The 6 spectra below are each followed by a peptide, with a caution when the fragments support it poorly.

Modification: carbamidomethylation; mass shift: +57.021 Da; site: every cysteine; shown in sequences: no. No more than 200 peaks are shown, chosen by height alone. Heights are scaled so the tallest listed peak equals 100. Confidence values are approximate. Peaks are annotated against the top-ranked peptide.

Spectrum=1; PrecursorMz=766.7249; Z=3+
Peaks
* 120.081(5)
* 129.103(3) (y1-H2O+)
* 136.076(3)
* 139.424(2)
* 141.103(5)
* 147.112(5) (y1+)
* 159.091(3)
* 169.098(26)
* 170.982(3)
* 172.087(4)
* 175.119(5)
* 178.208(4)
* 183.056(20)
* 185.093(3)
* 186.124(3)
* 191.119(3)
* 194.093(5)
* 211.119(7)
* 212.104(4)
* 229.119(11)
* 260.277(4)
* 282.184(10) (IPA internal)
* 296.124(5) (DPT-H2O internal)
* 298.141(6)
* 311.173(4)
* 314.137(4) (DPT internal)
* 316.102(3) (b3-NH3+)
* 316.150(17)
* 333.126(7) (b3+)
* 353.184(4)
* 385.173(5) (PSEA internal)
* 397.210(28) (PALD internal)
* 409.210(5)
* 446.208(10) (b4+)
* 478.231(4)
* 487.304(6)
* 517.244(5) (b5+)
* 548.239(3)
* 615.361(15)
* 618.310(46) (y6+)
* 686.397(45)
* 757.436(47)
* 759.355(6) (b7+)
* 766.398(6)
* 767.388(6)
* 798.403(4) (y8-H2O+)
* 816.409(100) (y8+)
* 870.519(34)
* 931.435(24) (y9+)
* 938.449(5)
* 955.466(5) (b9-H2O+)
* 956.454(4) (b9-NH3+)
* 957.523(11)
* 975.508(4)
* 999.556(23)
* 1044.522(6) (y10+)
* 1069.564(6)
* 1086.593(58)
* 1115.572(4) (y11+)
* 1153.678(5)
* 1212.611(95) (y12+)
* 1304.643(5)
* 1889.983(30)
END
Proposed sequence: ANM(+15.99)IAQNLTIPALDPTPSEASK
Estimated confidence: almost certain
Error: -1.9 ppm
Bonds covered: 11 of 21
Precursor neutral mass: 2297.153 Da

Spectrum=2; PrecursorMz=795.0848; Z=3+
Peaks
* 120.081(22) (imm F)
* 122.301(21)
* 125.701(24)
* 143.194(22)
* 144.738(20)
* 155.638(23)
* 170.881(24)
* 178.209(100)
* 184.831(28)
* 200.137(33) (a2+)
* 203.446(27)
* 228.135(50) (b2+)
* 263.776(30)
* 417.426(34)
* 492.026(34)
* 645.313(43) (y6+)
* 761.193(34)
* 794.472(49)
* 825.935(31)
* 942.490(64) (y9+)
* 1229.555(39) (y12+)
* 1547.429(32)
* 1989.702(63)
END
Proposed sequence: NLEPIIIFLTDGDPTVGETNPK
Estimated confidence: about even
Precursor neutral mass: 2382.233 Da

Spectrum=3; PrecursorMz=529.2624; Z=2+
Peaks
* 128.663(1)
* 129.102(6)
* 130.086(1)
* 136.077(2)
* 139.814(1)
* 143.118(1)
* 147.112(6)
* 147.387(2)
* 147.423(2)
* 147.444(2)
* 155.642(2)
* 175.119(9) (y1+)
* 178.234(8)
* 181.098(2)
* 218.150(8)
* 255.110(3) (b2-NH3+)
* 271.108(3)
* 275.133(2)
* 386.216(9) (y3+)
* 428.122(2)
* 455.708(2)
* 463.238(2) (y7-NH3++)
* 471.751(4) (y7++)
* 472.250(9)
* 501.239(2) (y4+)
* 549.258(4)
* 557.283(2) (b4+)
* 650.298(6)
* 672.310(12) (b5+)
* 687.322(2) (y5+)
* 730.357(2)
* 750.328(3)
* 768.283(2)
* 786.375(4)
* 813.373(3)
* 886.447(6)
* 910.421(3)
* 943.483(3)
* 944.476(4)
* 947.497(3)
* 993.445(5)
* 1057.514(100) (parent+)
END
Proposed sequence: DRVWDNPR
Estimated confidence: almost certain
Error: +0.1 ppm
Bonds covered: 5 of 7
Precursor neutral mass: 1056.510 Da

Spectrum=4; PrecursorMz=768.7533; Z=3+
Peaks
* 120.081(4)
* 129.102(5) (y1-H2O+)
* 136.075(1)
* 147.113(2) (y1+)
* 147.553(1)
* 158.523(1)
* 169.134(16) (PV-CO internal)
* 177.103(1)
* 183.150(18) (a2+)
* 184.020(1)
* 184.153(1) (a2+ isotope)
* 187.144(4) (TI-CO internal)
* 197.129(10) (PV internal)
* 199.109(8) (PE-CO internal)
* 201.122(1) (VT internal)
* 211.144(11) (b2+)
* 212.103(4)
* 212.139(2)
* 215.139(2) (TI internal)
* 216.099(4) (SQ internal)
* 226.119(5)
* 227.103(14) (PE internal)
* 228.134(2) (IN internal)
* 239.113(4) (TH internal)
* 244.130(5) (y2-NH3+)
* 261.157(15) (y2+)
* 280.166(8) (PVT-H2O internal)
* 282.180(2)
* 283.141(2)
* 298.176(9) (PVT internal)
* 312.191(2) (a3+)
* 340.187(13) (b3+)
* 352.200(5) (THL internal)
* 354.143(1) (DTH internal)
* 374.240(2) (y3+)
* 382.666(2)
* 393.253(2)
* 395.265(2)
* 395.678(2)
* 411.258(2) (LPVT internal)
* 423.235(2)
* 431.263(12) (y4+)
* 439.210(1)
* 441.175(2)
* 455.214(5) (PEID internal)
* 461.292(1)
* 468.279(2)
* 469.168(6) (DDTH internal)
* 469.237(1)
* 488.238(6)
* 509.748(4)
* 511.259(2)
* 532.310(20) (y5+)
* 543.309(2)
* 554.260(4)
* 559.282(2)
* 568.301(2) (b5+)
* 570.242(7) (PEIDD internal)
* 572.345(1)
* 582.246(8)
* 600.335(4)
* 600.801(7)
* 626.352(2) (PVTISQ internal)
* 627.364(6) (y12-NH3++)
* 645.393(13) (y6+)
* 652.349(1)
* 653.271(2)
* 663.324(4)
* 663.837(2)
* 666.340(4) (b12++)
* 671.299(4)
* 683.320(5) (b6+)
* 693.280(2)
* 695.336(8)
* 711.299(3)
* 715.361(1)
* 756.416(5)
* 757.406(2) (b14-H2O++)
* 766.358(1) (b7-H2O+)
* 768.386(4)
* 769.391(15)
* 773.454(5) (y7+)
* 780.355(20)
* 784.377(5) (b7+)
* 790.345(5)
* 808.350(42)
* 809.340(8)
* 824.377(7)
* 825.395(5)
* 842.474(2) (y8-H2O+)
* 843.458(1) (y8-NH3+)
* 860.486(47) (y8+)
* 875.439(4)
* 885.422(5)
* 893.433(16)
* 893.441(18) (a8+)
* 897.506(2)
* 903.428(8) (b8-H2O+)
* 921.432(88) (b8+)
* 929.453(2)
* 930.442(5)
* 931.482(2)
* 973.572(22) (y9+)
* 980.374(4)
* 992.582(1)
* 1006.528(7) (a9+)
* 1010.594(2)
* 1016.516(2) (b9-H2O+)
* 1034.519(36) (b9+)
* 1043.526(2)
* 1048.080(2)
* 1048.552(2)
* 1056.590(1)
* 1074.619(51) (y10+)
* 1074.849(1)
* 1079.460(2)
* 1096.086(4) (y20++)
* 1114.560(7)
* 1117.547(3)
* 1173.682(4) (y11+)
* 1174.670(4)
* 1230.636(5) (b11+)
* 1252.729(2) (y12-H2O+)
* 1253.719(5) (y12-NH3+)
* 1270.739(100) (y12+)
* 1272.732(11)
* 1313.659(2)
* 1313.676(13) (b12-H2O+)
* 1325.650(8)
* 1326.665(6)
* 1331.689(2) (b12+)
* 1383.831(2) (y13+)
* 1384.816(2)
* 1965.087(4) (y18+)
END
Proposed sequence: LPEIDDTHLPVTISQLTGINK
Estimated confidence: almost certain
Error: +0.3 ppm
Bonds covered: 19 of 20
Precursor neutral mass: 2303.238 Da

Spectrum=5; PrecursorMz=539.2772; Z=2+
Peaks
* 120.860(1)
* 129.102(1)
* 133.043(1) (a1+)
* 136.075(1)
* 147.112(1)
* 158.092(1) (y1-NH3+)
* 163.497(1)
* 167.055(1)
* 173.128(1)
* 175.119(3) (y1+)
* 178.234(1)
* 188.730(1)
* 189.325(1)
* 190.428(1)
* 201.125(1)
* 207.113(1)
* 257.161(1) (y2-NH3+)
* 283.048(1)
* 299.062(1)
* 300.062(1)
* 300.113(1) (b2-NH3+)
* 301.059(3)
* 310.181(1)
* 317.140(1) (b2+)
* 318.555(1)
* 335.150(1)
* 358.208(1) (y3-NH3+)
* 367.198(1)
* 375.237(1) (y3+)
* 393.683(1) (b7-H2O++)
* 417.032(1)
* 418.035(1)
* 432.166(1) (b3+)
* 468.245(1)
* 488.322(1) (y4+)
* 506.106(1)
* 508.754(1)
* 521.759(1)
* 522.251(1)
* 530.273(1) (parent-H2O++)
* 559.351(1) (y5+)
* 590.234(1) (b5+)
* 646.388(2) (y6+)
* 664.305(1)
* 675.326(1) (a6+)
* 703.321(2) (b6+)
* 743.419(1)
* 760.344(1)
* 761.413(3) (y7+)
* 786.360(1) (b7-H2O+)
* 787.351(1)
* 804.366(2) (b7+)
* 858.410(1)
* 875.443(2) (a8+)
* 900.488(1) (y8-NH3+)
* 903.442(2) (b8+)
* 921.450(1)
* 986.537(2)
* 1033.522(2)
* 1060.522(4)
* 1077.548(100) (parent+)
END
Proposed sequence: CRDSALTVR
Estimated confidence: highly likely
Error: +0.2 ppm
Bonds covered: 7 of 8
Precursor neutral mass: 1076.540 Da

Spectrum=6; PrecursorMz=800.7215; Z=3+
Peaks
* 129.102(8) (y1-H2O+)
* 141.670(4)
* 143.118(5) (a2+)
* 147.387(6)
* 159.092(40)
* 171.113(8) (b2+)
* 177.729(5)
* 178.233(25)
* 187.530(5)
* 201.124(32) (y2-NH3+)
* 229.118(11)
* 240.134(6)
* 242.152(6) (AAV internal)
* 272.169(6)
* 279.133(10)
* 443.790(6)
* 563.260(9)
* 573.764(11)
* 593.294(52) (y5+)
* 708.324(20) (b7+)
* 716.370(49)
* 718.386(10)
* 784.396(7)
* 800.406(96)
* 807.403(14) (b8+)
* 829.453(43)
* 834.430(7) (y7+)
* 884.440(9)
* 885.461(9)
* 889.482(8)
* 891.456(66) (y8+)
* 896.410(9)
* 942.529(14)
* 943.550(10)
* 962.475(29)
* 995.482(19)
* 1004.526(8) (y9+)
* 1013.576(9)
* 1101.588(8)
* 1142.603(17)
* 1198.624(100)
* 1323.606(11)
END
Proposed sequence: LGEHEAAVADCTAALGLQPDYAK
Estimated confidence: highly likely
Error: -0.0 ppm
Bonds covered: 7 of 22
Precursor neutral mass: 2399.143 Da

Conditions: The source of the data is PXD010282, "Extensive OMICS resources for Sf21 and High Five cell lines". The study covers Spodoptera frugiperda and Trichoplusia ni. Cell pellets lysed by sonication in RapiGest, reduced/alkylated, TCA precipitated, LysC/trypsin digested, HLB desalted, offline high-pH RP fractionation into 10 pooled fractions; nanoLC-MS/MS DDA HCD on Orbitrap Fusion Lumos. The proteins underwent trypsin digestion. Charge deconvolution was applied to those fragments whose charge was readable.